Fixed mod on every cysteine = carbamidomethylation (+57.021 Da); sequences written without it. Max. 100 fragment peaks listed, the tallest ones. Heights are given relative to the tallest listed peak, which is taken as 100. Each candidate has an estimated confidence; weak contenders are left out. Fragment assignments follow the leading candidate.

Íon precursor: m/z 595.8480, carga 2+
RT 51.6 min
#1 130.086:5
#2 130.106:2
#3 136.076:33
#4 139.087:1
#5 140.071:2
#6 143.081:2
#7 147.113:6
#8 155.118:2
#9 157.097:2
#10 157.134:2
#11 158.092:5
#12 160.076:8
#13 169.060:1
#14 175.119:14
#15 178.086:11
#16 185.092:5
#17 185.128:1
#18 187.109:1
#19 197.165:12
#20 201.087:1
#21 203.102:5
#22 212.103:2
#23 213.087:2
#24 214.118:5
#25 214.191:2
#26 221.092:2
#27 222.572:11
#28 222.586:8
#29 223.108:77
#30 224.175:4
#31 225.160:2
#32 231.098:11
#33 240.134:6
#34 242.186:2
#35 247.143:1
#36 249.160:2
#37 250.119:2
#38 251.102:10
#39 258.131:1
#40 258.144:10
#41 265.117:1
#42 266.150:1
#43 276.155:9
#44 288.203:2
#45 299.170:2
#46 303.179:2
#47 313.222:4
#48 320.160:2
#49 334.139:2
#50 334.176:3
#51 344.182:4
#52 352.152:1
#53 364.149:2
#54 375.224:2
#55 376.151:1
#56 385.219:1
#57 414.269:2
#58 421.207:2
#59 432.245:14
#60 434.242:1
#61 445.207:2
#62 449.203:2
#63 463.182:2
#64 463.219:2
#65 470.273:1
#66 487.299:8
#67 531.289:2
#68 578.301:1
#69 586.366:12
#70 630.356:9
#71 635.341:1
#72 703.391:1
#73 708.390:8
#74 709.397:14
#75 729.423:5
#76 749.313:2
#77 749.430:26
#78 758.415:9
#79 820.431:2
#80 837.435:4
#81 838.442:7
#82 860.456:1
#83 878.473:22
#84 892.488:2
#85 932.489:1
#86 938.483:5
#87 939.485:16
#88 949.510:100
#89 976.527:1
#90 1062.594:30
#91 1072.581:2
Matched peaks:
175.12: y1
288.20: y2
487.30: y4
586.37: y5
749.43: y6
878.47: y7
949.51: y8
1062.59: y9
242.19: b2
313.22: b3
158.09: y1-NH3
470.27: y4-NH3
860.46: y7-H2O
932.49: y8-NH3
224.18: b2-H2O
225.16: b2-NH3
758.42: b7-NH3
214.19: a2
157.13: internal IA-CO
185.13: internal IA
201.09: internal AE
299.17: internal VAQ
334.18: internal YVA
364.15: internal AEY
463.22: internal AEYV
136.08: immonium Y
Best hit: KIAEYVAQLR - 99%
Calculated monoisotopic mass: 1189.6819 Da | Mass error: -0.4 ppm | Matched intensity: 46% | Bond coverage: 8 of 9 | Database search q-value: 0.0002 | From protein: Ferritin (KK1_026167, A0A151RU82) | Species: Cajanus cajan

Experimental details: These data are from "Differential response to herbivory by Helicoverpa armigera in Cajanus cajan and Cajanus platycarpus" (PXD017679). The sample comes from Cajanus cajan. Sample details: material: leaf. Digestion enzyme: trypsin. The experiment used Q Exactive HF as its mass spectrometer.